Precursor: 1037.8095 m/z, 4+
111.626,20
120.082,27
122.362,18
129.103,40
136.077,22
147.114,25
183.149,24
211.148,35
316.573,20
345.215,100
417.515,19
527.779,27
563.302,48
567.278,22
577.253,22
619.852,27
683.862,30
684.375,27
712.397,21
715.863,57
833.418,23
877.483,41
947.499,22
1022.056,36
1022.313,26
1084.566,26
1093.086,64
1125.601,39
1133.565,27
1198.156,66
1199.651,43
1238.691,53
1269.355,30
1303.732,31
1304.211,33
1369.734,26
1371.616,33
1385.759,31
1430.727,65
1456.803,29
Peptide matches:
1. ERLPGISETAAIFAGVDVTKEPIPIIPTVHYNM(ox)GGIPTK (prob. 90%)
Mods: oxidation on M33 | Precursor mass error: +1.5 ppm | Share of listed intensity explained: 71% | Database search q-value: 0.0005 | Species: Saccharomyces cerevisiae | Order not fixed by the main ion series: E1-A10, G15-E21, P22-I23, P24-I26, P27-V29, H30-Y31, N32-I36, P37-T38
Peak labels: 147.114: y1, 345.215: y3, 833.418: y8, 1133.565: y10, 567.278: y10++, 1430.727: y13, 715.863: y13++, 877.483: y16++, 527.779: b10++, 1125.601: b11, 563.302: b11++, 1238.691: b12, 619.852: b12++, 1385.759: b13, 1456.803: b14, 1093.086: b21++, 1198.156: b23++, 129.103: y1-H2O, 683.862: y13-CH4SO++, 684.375: b13-H2O++, 1084.566: b21-NH3++, 183.149: internal LP-CO, 211.148: internal LP, 120.082: F immonium, 136.077: Y immonium

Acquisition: The sample is from Saccharomyces cerevisiae. Digestion enzyme: trypsin. Fragmented using HCD.